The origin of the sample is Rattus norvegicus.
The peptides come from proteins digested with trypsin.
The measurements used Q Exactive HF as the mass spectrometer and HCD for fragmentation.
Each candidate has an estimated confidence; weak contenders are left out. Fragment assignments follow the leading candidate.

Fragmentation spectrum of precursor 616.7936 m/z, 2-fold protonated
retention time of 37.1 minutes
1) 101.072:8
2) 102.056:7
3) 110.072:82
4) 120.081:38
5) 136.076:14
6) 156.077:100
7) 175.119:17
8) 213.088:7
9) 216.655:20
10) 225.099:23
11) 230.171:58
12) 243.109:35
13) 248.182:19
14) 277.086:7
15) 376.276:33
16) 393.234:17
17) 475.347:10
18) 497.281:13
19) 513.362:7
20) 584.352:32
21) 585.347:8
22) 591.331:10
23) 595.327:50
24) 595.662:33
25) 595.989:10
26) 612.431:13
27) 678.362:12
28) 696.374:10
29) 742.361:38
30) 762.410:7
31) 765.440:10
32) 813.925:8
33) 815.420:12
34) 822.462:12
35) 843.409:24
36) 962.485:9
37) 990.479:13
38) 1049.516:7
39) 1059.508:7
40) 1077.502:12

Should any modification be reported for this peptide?
Yes. To be listed: a TMT 6/10/11-plex tag on the N-terminus.

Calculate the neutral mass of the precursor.
(m/z − 1.00728) × 2 = 1231.573 Da.

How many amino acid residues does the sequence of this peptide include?
8 residues.

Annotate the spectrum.
110.072 Imm-H, 120.081 Imm-F, 136.076 Imm-Y, 156.077 y1, 225.099 y2-H2O, 230.171 intact tag, 243.109 y2, 393.234 b1, 742.361 b4, 815.420 a5, 843.409 b5, 962.485 a6, 990.479 b6, 1049.516 a7, 1059.508 b7-H2O, 1077.502 b7

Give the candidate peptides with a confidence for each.
(+229.16)-YSFDTFSH
Estimated probability: 0.98

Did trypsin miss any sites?
No, none.

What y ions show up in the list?
y1 and y2.